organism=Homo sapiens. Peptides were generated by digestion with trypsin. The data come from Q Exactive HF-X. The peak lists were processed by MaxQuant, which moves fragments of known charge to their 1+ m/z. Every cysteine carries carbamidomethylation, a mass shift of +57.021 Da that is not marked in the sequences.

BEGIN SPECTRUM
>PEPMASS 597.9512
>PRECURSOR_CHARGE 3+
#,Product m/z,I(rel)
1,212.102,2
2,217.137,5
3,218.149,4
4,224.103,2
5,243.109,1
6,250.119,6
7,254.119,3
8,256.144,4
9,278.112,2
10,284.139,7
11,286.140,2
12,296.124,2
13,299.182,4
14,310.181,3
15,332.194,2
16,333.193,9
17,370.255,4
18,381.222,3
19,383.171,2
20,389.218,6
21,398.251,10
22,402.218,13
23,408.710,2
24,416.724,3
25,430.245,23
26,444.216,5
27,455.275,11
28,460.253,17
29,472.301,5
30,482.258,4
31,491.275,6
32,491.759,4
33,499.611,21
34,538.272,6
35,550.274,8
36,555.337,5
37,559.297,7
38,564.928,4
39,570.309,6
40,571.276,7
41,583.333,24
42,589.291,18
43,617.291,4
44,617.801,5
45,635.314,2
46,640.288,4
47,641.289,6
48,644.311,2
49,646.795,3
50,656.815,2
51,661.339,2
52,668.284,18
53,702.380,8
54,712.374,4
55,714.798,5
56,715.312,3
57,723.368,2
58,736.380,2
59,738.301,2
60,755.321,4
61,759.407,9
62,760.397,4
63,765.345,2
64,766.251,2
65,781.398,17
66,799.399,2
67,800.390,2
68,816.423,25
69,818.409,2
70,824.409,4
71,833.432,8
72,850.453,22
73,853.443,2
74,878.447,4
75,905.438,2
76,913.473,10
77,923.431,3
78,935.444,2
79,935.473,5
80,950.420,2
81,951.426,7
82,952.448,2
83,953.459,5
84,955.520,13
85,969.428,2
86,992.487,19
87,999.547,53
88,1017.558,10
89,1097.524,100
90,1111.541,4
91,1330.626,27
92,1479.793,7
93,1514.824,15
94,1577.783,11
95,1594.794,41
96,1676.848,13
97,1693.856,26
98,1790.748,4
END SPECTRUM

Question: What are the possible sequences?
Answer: RAAVGQES[Phospho]PGGLEAGNAK
Match probability: 0.99

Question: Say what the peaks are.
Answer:
212.102,int PGG
218.149,y2
243.109,int AGN
286.140,y6-H2O 2+
299.182,b3
332.194,y3
370.255,a4
381.222,b4-NH3
389.218,y4
398.251,b4
408.710,y9 2+
455.275,b5
460.253,y5
491.759,y11-H3PO4 2+
555.337,a6
571.276,y6-H2O
583.333,b6
589.291,y6
702.380,y7
712.374,b7
759.407,y8
781.398,b8-H3PO4
799.399,y9-NH3
816.423,y9
878.447,b9-H3PO4
913.473,y10
935.473,b10-H3PO4
992.487,b11-H3PO4
1111.541,y12-H3PO4

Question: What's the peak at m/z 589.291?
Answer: Peak m/z 589.291 -> y6: the last 6 residues (EAGNAK), charge 1+.